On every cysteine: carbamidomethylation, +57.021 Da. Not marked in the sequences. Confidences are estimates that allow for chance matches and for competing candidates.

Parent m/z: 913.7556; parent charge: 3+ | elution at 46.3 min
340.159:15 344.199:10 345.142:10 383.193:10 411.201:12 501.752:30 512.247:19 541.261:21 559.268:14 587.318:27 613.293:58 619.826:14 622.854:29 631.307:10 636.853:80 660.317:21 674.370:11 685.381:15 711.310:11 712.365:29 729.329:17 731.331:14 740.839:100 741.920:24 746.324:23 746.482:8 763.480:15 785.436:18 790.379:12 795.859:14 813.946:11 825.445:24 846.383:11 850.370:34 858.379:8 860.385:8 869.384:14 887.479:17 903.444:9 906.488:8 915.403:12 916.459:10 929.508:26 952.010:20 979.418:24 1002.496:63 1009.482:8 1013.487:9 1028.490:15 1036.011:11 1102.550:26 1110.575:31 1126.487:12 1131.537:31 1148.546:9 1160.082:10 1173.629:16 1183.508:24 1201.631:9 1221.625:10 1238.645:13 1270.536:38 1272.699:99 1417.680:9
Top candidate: EDDRDAPSFLFESVEPGSQSSNIGR (60%)
Precursor neutral mass: 2738.245 Da
Explained peaks:
| m/z | ion |
|---|---|
| 501.752 | y10^2 |
| 746.324 | b13-18^2 |
| 795.859 | b14-18^2 |
| 860.385 | b15-18^2 |
| 869.384 | b15^2 |
| 1002.496 | y10 |
| 1131.537 | y11 |

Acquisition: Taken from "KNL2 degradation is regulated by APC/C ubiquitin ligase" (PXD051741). Sampled organism(s): Arabidopsis thaliana. Conditions of this sample: extract: IgG bead affinity purification, in-gel tryptic digest. The peptides come from proteins digested with trypsin. Acquisition was done on maXis.